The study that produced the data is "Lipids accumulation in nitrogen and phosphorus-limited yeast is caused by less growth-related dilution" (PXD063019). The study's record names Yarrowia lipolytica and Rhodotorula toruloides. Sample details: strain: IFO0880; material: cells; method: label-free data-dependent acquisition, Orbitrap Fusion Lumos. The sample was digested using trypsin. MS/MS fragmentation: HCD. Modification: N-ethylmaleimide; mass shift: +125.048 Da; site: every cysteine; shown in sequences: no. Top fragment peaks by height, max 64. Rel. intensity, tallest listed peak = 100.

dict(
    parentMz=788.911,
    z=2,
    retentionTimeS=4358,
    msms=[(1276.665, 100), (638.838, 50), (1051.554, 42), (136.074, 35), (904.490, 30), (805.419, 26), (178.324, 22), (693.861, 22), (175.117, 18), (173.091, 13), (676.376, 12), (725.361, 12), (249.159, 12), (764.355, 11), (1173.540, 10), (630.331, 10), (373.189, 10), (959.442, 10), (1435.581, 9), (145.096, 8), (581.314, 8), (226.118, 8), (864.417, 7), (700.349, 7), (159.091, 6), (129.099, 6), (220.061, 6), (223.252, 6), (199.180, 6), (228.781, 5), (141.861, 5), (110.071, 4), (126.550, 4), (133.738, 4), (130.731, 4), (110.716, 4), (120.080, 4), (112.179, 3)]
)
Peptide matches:
1) TAQPQFVESVMAIR [99%]
Mods: none | Calculated monoisotopic mass: 1575.8079 Da | Matched intensity: 61% | Cleavage: one end was not made by the enzyme | Residues whose order the peaks leave open: T1-A2, P4-Q5, S9-I13
Assigned peaks:
imm(F)	120.080
a2	145.096
b2	173.091
y1	175.117
QP internal	226.118
y11-17(2+)	630.331
y11(2+)	638.838
y6	676.376
y12-18(2+)	693.861
y7	805.419
y8	904.490
y9	1051.554
y11	1276.665